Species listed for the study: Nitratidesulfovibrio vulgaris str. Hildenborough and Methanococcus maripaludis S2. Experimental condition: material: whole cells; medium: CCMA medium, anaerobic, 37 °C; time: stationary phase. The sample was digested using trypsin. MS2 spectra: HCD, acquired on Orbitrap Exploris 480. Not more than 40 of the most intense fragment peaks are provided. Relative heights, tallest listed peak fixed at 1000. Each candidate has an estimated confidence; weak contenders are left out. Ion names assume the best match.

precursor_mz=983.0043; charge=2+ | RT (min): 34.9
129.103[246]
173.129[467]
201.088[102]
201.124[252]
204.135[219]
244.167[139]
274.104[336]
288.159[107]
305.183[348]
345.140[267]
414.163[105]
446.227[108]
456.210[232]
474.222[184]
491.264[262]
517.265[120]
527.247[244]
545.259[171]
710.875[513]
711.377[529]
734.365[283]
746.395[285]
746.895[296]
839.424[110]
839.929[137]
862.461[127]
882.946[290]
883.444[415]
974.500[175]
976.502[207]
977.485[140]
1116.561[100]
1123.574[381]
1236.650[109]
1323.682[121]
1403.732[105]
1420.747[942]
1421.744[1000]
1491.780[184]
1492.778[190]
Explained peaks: 204.135 = y2+ +GK, 305.183 = y3+ +T, 491.264 = y4+ +W, 734.365 = y6+ +GW, 862.461 = y7+ +K, 976.502 = y8+ +N, 1123.574 = y9+ +F, 1236.650 = y10+ +I, 1323.682 = y11+ +S, 1420.747 = y12+ +P, 710.875 = y12++, 1491.780 = y13+ +A, 746.395 = y13++, 839.424 = y15++ +GE, 882.946 = y16++ +S, 201.124 = b2+ +SI, 288.159 = b3+ +S, 474.222 = b5+ +GE, 545.259 = b6+ +A, 129.103 = y1-H2O+, 456.210 = b5-H2O+, 527.247 = b6-H2O+, 173.129 = a2+, 446.227 = a5+, 517.265 = a6+, 201.088 = internal EA, 274.104 = internal SGE, 345.140 = internal SGEA, 711.377 = y12++ isotope, 746.895 = y13++ isotope, 839.929 = y15++ isotope, 883.444 = y16++ isotope, 1421.744 = y12+ isotope, 1492.778 = y13+ isotope
Best match: SISGEAPSIFNKGWWTGK
Posterior probability: 99%
Modified residues: none
Formula: C91H133N23O26
Matched intensity: 93%
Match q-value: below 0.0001
Protein: L-glutamate gamma-semialdehyde dehydrogenase (putA, Q725V6)
Residues: 20-37
Measured neutral mass: 1963.994 Da
Order not fixed by the main ion series: S1-I2, G4-E5, G13-W14, G17-K18